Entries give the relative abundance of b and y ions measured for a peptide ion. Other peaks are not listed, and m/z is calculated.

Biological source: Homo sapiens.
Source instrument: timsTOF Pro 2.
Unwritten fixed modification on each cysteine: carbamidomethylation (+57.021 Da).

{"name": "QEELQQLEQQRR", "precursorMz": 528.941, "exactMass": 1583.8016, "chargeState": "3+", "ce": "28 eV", "msms": [[415.236,516,"y6²⁺"],[479.265,609,"y7²⁺"],[543.294,1000,"y8²⁺"],[587.337,183,"y4"],[599.836,699,"y9²⁺"],[664.357,429,"y10²⁺"],[728.879,660,"y11²⁺"]]}

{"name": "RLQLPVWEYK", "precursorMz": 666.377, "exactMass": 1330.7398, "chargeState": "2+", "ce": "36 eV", "msms": [[310.176,1000,"y2"],[398.251,882,"b3"],[439.219,542,"y3"],[511.335,744,"b4"],[608.388,353,"b5"],[625.298,281,"y4"],[707.456,550,"b6"],[821.419,353,"y6"],[893.536,370,"b7"],[1022.578,487,"b8"],[1185.641,416,"b9"]]}

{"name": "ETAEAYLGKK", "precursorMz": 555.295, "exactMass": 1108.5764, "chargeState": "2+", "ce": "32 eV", "msms": [[231.098,233,"b2"],[302.135,172,"b3"],[332.229,390,"y3"],[431.177,97,"b4"],[445.313,468,"y4"],[502.214,307,"b5"],[608.377,504,"y5"],[665.278,176,"b6"],[679.414,1000,"y6"],[808.456,667,"y7"],[879.493,727,"y8"],[963.478,121,"b9"],[980.541,275,"y9"]]}

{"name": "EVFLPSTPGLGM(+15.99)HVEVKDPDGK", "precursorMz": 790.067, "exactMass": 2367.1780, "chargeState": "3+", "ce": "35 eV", "msms": [[229.118,396,"b2"],[376.187,847,"b3"],[416.214,314,"y4"],[489.271,731,"b4"],[586.324,398,"b5"],[758.404,127,"y7"],[797.898,251,"y15²⁺"],[891.938,367,"y17²⁺"],[940.465,1000,"y18²⁺"],[976.993,256,"b18²⁺"],[986.515,95,"y9"],[997.007,259,"y19²⁺"],[1070.541,259,"y20²⁺"],[1120.075,340,"y21²⁺"]]}